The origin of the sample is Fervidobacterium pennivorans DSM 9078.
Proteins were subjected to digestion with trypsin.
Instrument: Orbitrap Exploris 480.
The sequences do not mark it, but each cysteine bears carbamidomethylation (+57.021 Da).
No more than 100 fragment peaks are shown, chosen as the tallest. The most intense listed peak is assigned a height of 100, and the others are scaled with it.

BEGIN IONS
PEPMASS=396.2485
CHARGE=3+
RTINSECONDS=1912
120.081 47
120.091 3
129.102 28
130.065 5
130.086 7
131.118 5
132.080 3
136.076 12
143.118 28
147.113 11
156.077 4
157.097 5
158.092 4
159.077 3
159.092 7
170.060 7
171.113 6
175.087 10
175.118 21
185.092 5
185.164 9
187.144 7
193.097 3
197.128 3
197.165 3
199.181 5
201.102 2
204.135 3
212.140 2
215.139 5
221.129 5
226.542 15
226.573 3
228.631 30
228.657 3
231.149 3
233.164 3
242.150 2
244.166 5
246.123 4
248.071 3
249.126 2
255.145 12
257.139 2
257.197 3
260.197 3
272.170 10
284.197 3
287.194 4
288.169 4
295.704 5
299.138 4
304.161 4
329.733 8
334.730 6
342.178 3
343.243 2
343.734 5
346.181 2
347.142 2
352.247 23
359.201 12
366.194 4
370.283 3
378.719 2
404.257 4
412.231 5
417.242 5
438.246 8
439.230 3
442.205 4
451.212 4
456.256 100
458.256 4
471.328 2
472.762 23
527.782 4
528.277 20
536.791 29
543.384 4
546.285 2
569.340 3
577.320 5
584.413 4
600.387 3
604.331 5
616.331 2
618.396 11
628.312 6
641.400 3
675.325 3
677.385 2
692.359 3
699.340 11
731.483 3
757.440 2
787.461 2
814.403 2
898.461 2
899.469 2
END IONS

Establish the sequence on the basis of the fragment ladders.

The precursor sits at m/z 396.2485 with charge 3+, so the neutral mass is 1185.724 Da.

Take water plus a proton (19.018) as the start and read the y series from the C-terminus:
y1 175.118: +156.100 = R
y2 272.170: +97.052 = P
y3 359.201: +87.031 = S
y4 456.256: +97.055 = P
y5 569.340: +113.084 = L/I
Remainder from the last y ion to MH+: 617.39 = a gap of unknown composition

In the b series, reading runs from the N-terminus and begins at a proton (1.007):
b2 257.197: +256.190 = tentatively K + K
b3 370.283: +113.086 = L/I
b4 471.328: +101.045 = T
b5 618.396: +147.068 = F
b6 731.483: +113.087 = L/I

The steps fix [256.190 Da]LTFLPSPR, where a mass stands for residues that they leave open. L stands for leucine or isoleucine, which have the same mass.

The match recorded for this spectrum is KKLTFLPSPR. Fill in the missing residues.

256.190: KK, 256.190 by calculation
Total: 1185.723 Da calculated, 1185.724 Da from the precursor.

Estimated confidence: 99%
Marked peaks: imm F (120.081); b2++ (129.102); internal PS-CO (157.097); y1-NH3 (158.092); y1 (175.118); internal PS (185.092); internal LT-CO (187.144); internal LT-H2O (197.128); internal LT (215.139); y4++ (228.631); y2-NH3 (255.145); b2 (257.197); y2 (272.170); y3-NH3 (342.178); y3 (359.201); b3 (370.283); y4-H2O (438.246); y4-NH3 (439.230); y4 (456.256); b4 (471.328); y5 (569.340); b5-H2O (600.387); b5 (618.396); b6 (731.483)